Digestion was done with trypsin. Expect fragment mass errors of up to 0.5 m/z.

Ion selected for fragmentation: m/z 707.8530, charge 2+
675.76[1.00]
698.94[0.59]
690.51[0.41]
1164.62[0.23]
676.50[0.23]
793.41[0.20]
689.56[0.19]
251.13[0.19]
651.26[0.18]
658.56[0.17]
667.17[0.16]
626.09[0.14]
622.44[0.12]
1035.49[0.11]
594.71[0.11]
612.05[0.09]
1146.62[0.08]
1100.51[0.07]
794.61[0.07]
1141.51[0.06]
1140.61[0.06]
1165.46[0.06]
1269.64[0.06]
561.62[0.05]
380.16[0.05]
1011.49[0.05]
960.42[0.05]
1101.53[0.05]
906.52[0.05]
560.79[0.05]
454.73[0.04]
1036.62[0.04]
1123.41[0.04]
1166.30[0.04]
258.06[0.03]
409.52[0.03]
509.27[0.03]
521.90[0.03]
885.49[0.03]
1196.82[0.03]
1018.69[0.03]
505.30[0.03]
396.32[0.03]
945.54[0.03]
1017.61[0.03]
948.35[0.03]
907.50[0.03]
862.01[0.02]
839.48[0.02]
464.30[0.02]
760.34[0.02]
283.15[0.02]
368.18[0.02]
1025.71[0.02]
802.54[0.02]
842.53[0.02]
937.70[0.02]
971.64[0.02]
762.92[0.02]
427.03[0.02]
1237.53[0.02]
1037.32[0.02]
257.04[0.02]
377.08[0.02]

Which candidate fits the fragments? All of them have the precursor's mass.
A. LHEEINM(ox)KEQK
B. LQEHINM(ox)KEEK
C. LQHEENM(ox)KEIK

Answer: A
Matched ions (b and y): 11 for A, 6 for B and 4 for C.

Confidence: 99%
Fragment matches: 251.13 b_2, 380.16 b_3, 509.27 b_4, 622.44 b_5, 651.26 y_10++, 698.94 precursor-H2O++, 793.41 y_6, 794.61 y_6 M+1, 906.52 y_7, 907.50 y_7 M+1, 1011.49 b_8, 1017.61 y_8-H2O, 1035.49 y_8, 1036.62 y_8 M+1, 1140.61 b_9, 1146.62 y_9-H2O, 1164.62 y_9, 1165.46 y_9 M+1